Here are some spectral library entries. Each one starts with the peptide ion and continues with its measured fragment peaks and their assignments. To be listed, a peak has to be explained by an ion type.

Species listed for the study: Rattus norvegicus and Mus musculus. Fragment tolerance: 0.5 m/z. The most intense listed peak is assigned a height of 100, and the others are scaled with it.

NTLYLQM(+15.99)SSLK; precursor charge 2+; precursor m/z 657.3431
129.05 23 y1-H2O
136.08 35 imm Y
147.11 16 y1
188.15 75 a2
198.07 32 b2-H2O
216.08 81 b2
301.09 13 a3
329.07 48 b3
347.27 20 y3
434.23 38 y4
581.16 26 y5
691.32 14 y6-H2O
709.33 44 y6
822.34 69 y7
985.47 100 y8
986.43 53 y8 isotope
1098.50 40 y9
1099.54 26 y9 isotope
P(correct): 0.99